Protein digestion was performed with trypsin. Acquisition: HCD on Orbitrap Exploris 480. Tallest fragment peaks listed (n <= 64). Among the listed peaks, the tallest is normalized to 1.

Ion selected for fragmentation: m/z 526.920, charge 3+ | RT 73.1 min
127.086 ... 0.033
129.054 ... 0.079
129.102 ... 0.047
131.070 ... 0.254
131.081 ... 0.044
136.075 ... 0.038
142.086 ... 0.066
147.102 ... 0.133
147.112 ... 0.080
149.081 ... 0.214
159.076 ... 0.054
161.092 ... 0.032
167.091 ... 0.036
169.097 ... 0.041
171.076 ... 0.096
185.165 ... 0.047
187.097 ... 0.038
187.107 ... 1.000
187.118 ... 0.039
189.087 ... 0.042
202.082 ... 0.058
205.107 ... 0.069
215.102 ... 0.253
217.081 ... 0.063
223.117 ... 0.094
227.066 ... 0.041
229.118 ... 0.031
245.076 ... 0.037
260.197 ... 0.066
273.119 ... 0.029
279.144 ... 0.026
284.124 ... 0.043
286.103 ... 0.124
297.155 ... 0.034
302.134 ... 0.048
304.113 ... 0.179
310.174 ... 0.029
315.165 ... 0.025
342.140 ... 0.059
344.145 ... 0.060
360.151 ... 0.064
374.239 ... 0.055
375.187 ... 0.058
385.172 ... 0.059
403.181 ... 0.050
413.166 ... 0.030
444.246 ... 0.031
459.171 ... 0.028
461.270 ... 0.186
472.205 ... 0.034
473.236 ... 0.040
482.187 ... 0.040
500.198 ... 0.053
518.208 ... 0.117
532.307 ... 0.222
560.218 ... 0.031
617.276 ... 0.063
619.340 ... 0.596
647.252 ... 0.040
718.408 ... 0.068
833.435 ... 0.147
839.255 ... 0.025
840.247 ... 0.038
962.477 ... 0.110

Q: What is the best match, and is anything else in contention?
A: DVSTDVEDVSASNIK
P(correct): 99%
Other candidates: none found

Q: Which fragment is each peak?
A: 129.102: y1-H2O, 131.081: int. SA-CO, 147.112: y1, 159.076: int. SA, 161.092: int. ST-CO, 171.076: int. ST-H2O, 187.107: a2, 189.087: int. ST, 202.082: int. SN, 215.102: b2, 217.081: int. TD, 227.066: int. ED-H2O, 229.118: int. VE, 245.076: int. ED, 260.197: y2, 273.119: int. ASN, 284.124: b3-H2O, 286.103: int. STD-H2O, 297.155: int. SNI-H2O, 302.134: b3, 304.113: int. STD, 310.174: y6(2+), 315.165: int. SNI, 344.145: int. DVE, 360.151: int. SASN, 374.239: y3, 375.187: a4, 385.172: b4-H2O, 403.181: b4, 444.246: y4-NH3, 459.171: int. DVED, 461.270: y4, 500.198: b5-H2O, 518.208: b5, 532.307: y5, 617.276: b6, 619.340: y6, 718.408: y7, 833.435: y8, 962.477: y9

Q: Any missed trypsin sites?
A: Zero.

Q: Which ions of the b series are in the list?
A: b2, b3, b4, b5 and b6.

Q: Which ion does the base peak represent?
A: The annotation at m/z 187.107 is a2, which stands for the first 2 residues (DV), charge 1+, minus CO.